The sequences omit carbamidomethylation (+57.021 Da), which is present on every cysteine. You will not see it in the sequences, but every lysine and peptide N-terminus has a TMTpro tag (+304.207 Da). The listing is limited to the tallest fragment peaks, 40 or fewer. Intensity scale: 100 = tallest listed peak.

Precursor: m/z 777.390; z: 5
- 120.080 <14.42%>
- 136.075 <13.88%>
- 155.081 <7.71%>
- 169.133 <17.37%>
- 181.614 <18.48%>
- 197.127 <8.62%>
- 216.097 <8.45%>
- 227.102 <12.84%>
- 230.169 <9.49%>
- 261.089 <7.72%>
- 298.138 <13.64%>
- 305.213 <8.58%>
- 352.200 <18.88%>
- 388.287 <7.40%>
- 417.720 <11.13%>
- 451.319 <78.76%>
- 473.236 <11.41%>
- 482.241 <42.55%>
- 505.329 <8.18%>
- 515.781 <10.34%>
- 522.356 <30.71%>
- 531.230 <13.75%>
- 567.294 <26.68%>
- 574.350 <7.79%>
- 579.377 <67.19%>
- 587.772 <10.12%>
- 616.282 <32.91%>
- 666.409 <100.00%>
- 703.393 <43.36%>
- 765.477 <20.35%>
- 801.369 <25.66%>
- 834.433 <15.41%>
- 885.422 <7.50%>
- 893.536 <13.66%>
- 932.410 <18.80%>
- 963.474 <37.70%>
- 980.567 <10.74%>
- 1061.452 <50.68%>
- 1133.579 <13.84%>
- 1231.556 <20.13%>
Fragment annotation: y1 451.319, y2 522.356, y3 579.377, y4 666.409, y5 765.477, y7 893.536, y8 980.567, y23^2 1133.579, b2 505.329, b4 801.369, b5 932.410, b6 1061.452, b8 1231.556, b3-98 574.350, b4-98 703.393, b5-98 834.433, b6-98 963.474, int. GP 155.081, int. PV-28 169.133, int. PV 197.127, int. TGG 216.097, int. PE 227.102, int. EM 261.089, int. PEA 298.138, imm Y 136.075, whole tag 305.213
Ranked matches:
1) SLS[+79.9663]EMEIGMVVGGPEASAAATGGYGPVSGAVSGAK [80%]
2) S[+79.9663]LSEMEIGMVVGGPEASAAATGGYGPVSGAVSGAK [5%]
The peaks do not settle the modification site.
From protein: Serum response factor (SRF, P11831); Protein positions: 101-135; Species: Homo sapiens

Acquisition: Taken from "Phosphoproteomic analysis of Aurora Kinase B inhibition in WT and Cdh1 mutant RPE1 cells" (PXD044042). The biological material was derived from Homo sapiens. Experimental condition: strain: RPE1; material: cells; tmt mix: wild type and Cdh1 mutant, barasertib and untreated. Digestion protease: trypsin. The fragmentation method was HCD, and the measurements were made on Orbitrap Eclipse.